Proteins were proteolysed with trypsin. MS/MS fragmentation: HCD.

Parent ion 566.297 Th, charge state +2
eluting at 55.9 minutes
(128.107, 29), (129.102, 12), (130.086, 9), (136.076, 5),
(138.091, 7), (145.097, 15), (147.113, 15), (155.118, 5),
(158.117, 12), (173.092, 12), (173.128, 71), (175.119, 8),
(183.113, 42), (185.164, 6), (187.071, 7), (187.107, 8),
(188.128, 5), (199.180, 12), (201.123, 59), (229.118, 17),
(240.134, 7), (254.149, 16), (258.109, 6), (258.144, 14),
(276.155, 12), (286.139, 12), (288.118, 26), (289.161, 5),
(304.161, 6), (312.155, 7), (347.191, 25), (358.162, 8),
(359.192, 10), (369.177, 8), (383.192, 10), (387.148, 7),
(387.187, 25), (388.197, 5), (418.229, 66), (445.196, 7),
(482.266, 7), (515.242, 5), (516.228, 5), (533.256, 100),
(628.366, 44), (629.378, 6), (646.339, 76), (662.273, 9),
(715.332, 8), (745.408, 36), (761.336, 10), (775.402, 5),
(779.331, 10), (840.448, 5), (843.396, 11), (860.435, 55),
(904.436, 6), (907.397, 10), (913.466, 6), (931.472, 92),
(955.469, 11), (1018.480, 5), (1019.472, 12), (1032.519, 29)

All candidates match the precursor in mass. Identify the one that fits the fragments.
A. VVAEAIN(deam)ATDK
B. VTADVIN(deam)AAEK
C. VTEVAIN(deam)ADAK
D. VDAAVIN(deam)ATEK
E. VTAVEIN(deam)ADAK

Pick B, VTADVIN(deam)AAEK.

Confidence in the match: almost certain
Fragment annotation: y1-H2O = 129.102 | y1-NH3 = 130.086 | TA-CO internal = 145.097 | y1 = 147.113 | TA internal = 173.092 | a2 = 173.128 | b2-H2O = 183.113 | AD internal = 187.071 | b2 = 201.123 | IN(deam) internal = 229.118 | b3-H2O = 254.149 | N(deam)AA internal = 258.109 | y2-H2O = 258.144 | y2 = 276.155 | ADV internal = 286.139 | TAD internal = 288.118 | y3 = 347.191 | a4 = 359.192 | b4-H2O = 369.177 | N(deam)AAE internal = 387.148 | b4 = 387.187 | y4 = 418.229 | y5-H2O = 515.242 | y5-NH3 = 516.228 | y5 = 533.256 | y6 = 646.339 | y7 = 745.408 | y8 = 860.435 | y9-H2O = 913.466 | y9 = 931.472 | y10 = 1032.519